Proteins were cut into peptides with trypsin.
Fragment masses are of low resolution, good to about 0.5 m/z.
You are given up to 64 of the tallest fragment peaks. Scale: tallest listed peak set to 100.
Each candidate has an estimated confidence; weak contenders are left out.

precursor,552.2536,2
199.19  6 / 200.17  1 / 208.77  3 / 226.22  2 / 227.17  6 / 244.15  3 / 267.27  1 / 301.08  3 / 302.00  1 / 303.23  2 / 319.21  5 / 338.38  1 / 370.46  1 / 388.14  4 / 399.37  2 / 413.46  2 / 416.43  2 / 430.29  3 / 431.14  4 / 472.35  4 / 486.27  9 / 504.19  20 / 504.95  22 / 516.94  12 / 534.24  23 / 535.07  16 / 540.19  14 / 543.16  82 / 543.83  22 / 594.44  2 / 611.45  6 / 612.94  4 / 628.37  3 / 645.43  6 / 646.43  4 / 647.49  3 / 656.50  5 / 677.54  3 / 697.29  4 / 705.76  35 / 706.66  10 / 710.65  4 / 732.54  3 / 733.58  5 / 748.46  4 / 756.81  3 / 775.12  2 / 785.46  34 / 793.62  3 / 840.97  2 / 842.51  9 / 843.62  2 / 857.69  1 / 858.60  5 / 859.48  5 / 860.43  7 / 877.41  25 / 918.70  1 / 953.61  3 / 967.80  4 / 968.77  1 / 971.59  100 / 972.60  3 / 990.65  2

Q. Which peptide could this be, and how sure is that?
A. IIEHYEGEN, very strong

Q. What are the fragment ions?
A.
mz,ion
199.19,a2
227.17,b2
244.15,y2-18
319.21,y3
431.14,y4-17
486.27,b8^2
543.16,precursor-18^2
611.45,y5
656.50,b5
748.46,y6
785.46,b6
842.51,b7
843.62,b7+i
860.43,y7-17
877.41,y7
953.61,b8-18
971.59,b8
972.60,b8+i
990.65,y8